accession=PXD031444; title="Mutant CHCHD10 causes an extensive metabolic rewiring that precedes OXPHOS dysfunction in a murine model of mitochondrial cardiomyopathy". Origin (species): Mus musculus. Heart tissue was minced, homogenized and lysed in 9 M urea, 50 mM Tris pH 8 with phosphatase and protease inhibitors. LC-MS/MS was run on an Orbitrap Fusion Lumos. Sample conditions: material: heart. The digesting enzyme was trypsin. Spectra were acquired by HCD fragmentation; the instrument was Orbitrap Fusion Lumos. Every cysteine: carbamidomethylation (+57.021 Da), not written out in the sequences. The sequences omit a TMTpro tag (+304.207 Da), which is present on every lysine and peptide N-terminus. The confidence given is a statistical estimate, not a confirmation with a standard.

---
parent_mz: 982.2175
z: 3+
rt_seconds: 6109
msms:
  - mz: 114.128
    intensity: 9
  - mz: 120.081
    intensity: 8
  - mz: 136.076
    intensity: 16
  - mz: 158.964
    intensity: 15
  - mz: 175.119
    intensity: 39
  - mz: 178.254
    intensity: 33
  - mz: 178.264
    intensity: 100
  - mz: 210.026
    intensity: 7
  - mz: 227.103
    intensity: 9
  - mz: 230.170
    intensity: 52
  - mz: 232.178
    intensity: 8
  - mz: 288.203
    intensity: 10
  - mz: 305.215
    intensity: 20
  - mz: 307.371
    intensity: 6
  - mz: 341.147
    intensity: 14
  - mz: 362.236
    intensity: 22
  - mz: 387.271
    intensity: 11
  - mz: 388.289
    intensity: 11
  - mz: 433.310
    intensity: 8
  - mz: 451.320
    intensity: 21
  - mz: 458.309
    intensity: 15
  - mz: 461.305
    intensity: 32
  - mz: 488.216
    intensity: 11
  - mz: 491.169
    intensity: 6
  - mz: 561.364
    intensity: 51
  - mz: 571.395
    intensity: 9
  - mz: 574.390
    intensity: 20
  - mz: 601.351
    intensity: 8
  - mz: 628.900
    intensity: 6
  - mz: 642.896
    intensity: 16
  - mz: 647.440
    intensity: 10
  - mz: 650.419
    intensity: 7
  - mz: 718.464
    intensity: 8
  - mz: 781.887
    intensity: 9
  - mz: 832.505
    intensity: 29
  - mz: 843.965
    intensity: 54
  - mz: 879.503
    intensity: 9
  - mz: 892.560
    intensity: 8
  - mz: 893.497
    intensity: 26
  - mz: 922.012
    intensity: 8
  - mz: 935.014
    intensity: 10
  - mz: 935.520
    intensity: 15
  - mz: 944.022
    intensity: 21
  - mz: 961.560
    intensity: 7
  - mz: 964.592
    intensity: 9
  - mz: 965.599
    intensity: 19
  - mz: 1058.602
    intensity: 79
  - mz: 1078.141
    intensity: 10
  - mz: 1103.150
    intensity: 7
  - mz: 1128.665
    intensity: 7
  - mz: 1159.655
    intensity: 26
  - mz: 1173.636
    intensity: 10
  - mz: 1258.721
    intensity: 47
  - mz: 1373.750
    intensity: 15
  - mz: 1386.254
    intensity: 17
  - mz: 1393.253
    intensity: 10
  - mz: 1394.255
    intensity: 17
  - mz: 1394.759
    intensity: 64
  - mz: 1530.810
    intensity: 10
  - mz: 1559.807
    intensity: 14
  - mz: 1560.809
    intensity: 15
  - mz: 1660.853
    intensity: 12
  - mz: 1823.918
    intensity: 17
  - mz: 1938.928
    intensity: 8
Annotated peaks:
ion	m/z
y1 +R	175.12
y2 +L	288.20
y3 +V	387.27
y4 +A	458.31
y5 +L	571.40
y6 +F	718.46
y7 +N	832.51
y9 +PE	1058.60
y10 +T	1159.66
y11 +V	1258.72
y12 +D	1373.75
y14 +GE	1559.81
y15 +T	1660.85
y16 +Y	1823.92
b1 +G	362.24
b2 +V	461.31
b3 +L	574.39
b5 2+ +KD	561.36
b6 2+ +Y	642.90
b10 2+	843.97
b11 2+ +V	893.50
b12 2+ +T	944.02
b12-H2O 2+	935.01
a2	433.31
int. PE	227.10
int. PEN	341.15
int. PENF	488.22
Imm-F	120.08
Imm-Y	136.08
intact tag	305.22
b12-H2O 2+ isotope	935.52
y14 isotope	1560.81
Possible identities:
#1 GVLKDYTGEDVTPENFLAVLR (confident)
Modified residues: only the fixed ones | Share of listed intensity explained: 57% | Bond coverage: 17 of 20 | Protein match: Legumain (Lgmn, O89017) | Residues: 100-120 | Protein's organism: Mus musculus | Observed mass: 2943.631 Da | Residues whose order the peaks leave open: K4-D5, G8-E9, P13-E14